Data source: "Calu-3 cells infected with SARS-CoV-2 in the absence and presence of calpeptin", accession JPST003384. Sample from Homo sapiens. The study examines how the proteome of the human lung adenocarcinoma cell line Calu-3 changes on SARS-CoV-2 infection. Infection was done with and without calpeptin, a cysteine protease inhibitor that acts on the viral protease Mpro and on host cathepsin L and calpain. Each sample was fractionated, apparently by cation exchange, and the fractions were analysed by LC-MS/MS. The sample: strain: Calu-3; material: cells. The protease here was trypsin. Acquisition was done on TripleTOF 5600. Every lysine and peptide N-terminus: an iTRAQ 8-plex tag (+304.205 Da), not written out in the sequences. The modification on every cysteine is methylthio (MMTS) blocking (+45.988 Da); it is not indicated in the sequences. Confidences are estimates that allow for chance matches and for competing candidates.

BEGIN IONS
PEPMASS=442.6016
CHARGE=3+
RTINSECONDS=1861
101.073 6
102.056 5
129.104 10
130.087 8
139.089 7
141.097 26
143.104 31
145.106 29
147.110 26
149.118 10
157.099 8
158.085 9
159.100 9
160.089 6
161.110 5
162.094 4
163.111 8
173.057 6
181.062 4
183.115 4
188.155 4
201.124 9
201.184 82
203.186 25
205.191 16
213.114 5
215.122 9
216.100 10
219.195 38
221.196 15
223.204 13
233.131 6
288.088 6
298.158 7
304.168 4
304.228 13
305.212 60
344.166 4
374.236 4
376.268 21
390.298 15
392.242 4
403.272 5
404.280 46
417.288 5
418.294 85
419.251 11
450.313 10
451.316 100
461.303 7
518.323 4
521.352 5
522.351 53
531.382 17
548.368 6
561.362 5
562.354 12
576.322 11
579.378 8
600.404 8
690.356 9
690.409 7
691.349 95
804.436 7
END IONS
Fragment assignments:
- y1, 451.316
- y2, 522.351
- b1, 404.280
- b2, 461.303
- b3, 576.322
- b4, 691.349
- b5, 804.436
- intact tag, 305.212
Best hit: VGDDIAK - 99%
Modified residues: only the fixed ones
Error: +1.3 ppm
Intensity explained: 34%
From protein: Large ribosomal subunit protein uL11 (RPL12, P30050)
Residues: 42-48
Organism: Homo sapiens
Measured neutral mass: 1324.783 Da
Stretches of unproven order: none